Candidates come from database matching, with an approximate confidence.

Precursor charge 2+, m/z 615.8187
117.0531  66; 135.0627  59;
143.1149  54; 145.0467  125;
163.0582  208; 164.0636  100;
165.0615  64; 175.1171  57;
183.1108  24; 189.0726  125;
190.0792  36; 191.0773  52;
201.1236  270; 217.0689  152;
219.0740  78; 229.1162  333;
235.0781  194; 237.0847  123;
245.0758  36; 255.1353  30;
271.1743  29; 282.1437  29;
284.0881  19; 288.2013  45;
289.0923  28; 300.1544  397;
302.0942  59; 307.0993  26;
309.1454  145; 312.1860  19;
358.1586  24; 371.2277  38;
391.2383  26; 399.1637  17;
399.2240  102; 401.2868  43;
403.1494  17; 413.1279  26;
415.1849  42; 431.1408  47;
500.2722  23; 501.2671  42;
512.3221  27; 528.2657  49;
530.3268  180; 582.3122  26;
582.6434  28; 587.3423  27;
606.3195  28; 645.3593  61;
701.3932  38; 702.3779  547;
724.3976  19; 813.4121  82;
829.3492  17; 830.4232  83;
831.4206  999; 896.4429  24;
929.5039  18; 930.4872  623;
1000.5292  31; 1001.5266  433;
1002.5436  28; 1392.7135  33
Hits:
1) DLATQGN(deam)EIIR (99%)
Modified residues: deamidation on N7 | Error: -1.9 ppm | Bond coverage: 9 of 10 | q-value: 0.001 | Protein: Ribulose bisphosphate carboxylase large chain (rbcL, A0A8F5V8I7) | Position in protein: 436-446 | Species: Arabidopsis thaliana | Precursor neutral mass: 1229.623 Da | Residues the ladder does not order: D1-L2
Labelled peaks: y6 at 702.3779 | b3 at 300.1544 | b2 at 229.1162 | a2 at 201.1236 | y4 at 530.3268 | y7 at 830.4232 | y7-NH3 at 813.4121 | y5 at 645.3593 | int. GN(deam)E at 302.0942 | y1 at 175.1171 | y2 at 288.2013 | y3 at 401.2868 | y2-NH3 at 271.1743 | b3-H2O at 282.1437 | y4-H2O at 512.3221 | int. N(deam)EI at 358.1586 | int. GN(deam)E-H2O at 284.0881

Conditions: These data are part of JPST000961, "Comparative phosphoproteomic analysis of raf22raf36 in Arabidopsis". This sample is of Arabidopsis thaliana origin. Enzyme used for proteolysis: trypsin. For these measurements the instrument was TripleTOF 5600.